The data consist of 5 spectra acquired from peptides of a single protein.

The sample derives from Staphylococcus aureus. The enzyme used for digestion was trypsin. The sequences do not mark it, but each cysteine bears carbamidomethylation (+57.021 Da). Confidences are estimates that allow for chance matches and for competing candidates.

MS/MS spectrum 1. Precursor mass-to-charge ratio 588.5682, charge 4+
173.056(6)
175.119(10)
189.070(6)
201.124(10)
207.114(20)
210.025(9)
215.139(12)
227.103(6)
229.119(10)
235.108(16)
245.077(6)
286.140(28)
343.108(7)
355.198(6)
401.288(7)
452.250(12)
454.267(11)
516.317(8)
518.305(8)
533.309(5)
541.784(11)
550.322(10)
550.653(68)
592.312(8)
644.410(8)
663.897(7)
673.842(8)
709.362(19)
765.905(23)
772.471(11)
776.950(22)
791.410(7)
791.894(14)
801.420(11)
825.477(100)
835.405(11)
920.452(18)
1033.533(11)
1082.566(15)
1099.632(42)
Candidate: GDMGVEIPPEKVPMVQKDLIR (99%)
Fragment annotation:
173.056(6) b_2
175.119(10) y_1
189.070(6) int(MG)
201.124(10) int(VE-CO)
207.114(20) n/a
210.025(9) n/a
215.139(12) n/a
227.103(6) int(PE)
229.119(10) int(VE)
235.108(16) n/a
245.077(6) n/a
286.140(28) int(GVE)
343.108(7) b_4-H2O
355.198(6) int(PEK)
401.288(7) y_3
452.250(12) int(PPEK)
454.267(11) int(PEKV)
516.317(8) y_4
518.305(8) y_13^3
533.309(5) n/a
541.784(11) n/a
550.322(10) y_9^2
550.653(68) y_14^3
592.312(8) n/a
644.410(8) y_5
663.897(7) y_11^2
673.842(8) n/a
709.362(19) n/a
765.905(23) n/a
772.471(11) y_6
776.950(22) y_13^2
791.410(7) n/a
791.894(14) n/a
801.420(11) n/a
825.477(100) y_14^2
835.405(11) n/a
920.452(18) n/a
1033.533(11) n/a
1082.566(15) n/a
1099.632(42) y_9

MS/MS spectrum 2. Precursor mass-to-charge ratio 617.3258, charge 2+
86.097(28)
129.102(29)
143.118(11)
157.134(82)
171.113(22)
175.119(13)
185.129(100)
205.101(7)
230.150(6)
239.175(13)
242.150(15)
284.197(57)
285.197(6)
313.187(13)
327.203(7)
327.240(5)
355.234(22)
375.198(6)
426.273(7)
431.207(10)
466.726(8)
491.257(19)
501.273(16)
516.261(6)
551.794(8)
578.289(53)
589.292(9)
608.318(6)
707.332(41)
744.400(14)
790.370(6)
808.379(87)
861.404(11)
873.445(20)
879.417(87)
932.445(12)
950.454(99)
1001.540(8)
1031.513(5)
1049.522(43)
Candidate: AIVAATESGSTAR (99%)
Fragment annotation:
86.097(28) immonium L/I
129.102(29) n/a
143.118(11) int(VA-CO)
157.134(82) a_2
171.113(22) int(VA)
175.119(13) y_1
185.129(100) b_2
205.101(7) n/a
230.150(6) n/a
239.175(13) n/a
242.150(15) int(VAA)
284.197(57) b_3
285.197(6) n/a
313.187(13) n/a
327.203(7) n/a
327.240(5) a_4
355.234(22) b_4
375.198(6) n/a
426.273(7) b_5
431.207(10) y_9-H2O^2
466.726(8) y_10-H2O^2
491.257(19) y_5
501.273(16) n/a
516.261(6) y_11-H2O^2
551.794(8) n/a
578.289(53) y_6
589.292(9) n/a
608.318(6) precursor-H2O^2
707.332(41) y_7
744.400(14) n/a
790.370(6) y_8-H2O
808.379(87) y_8
861.404(11) y_9-H2O
873.445(20) n/a
879.417(87) y_9
932.445(12) y_10-H2O
950.454(99) y_10
1001.540(8) n/a
1031.513(5) y_11-H2O
1049.522(43) y_11

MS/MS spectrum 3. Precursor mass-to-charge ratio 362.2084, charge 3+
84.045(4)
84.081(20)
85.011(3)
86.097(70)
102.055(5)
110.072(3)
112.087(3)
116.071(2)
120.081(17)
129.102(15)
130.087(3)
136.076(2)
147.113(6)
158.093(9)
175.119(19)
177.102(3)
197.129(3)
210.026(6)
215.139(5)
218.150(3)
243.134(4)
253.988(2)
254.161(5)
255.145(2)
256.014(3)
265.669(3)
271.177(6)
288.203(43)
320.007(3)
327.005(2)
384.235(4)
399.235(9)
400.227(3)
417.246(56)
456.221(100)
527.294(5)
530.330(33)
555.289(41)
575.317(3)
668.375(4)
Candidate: RPSDVLEIR (99%)
Fragment annotation:
84.045(4) immonium E-H2O
84.081(20) n/a
85.011(3) n/a
86.097(70) immonium L/I
102.055(5) immonium E
110.072(3) n/a
112.087(3) immonium R-NH3
116.071(2) n/a
120.081(17) n/a
129.102(15) n/a
130.087(3) n/a
136.076(2) n/a
147.113(6) n/a
158.093(9) y_1-NH3
175.119(19) y_1
177.102(3) n/a
197.129(3) n/a
210.026(6) n/a
215.139(5) int(LE-CO)
218.150(3) n/a
243.134(4) int(LE)
253.988(2) n/a
254.161(5) b_2
255.145(2) n/a
256.014(3) n/a
265.669(3) y_4^2
271.177(6) y_2-NH3
288.203(43) y_2
320.007(3) n/a
327.005(2) n/a
384.235(4) n/a
399.235(9) y_3-H2O
400.227(3) n/a
417.246(56) y_3
456.221(100) b_4
527.294(5) a_5
530.330(33) y_4
555.289(41) b_5
575.317(3) n/a
668.375(4) b_6

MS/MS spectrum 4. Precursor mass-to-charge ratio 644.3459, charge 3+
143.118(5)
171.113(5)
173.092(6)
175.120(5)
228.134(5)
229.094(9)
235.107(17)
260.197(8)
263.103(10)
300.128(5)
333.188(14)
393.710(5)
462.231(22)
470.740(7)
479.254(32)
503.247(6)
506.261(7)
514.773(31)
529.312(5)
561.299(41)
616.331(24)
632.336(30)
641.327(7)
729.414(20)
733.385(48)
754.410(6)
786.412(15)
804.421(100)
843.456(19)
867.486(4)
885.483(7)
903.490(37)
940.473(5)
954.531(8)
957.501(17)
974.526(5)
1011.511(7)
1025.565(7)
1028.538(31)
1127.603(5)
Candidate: KSTDALLNNAVATAVETGR (99%)
Fragment annotation:
143.118(5) int(AV-CO)
171.113(5) int(AV)
173.092(6) int(AT)
175.120(5) y_1
228.134(5) int(LN)
229.094(9) int(NN)
235.107(17) n/a
260.197(8) n/a
263.103(10) n/a
300.128(5) int(NNA)
333.188(14) y_3
393.710(5) y_8-H2O^2
462.231(22) y_4
470.740(7) b_9-NH3^2
479.254(32) b_9^2
503.247(6) b_5
506.261(7) b_10-NH3^2
514.773(31) b_10^2
529.312(5) n/a
561.299(41) y_5
616.331(24) b_6
632.336(30) y_6
641.327(7) n/a
729.414(20) b_7
733.385(48) y_7
754.410(6) n/a
786.412(15) y_8-H2O
804.421(100) y_8
843.456(19) b_8
867.486(4) n/a
885.483(7) y_9-H2O
903.490(37) y_9
940.473(5) b_9-NH3
954.531(8) n/a
957.501(17) b_9
974.526(5) y_10
1011.511(7) b_10-NH3
1025.565(7) n/a
1028.538(31) b_10
1127.603(5) b_11

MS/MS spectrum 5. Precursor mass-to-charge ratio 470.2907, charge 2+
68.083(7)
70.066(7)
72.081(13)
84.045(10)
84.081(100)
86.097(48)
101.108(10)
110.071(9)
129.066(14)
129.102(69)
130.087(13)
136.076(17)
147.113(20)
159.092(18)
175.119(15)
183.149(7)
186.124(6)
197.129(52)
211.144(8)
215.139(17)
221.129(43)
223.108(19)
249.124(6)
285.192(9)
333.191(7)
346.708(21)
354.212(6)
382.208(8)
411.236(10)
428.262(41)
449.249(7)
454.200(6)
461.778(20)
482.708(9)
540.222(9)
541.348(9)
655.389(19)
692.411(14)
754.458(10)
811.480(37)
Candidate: KGVNLPGVR (99%)
Fragment annotation:
68.083(7) n/a
70.066(7) immonium P
72.081(13) immonium V
84.045(10) n/a
84.081(100) immonium K-NH3
86.097(48) immonium L/I
101.108(10) a_1
110.071(9) n/a
129.066(14) n/a
129.102(69) n/a
130.087(13) n/a
136.076(17) n/a
147.113(20) n/a
159.092(18) n/a
175.119(15) y_1
183.149(7) n/a
186.124(6) b_2
197.129(52) n/a
211.144(8) n/a
215.139(17) n/a
221.129(43) n/a
223.108(19) n/a
249.124(6) n/a
285.192(9) b_3
333.191(7) n/a
346.708(21) n/a
354.212(6) n/a
382.208(8) b_4-NH3
411.236(10) y_4-NH3
428.262(41) y_4
449.249(7) n/a
454.200(6) n/a
461.778(20) precursor-NH3^2
482.708(9) n/a
540.222(9) n/a
541.348(9) y_5
655.389(19) y_6
692.411(14) n/a
754.458(10) y_7
811.480(37) y_8

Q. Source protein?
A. Pyruvate kinase (pyk, Q99TG5).

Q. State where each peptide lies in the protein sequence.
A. KGVNLPGVR (156-164), RPSDVLEIR (196-204), GDMGVEIPPEKVPMVQKDLIR (244-264), AIVAATESGSTAR (374-386), KSTDALLNNAVATAVETGR (425-443).

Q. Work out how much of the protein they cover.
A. Coverage = 71/585 residues = 12%.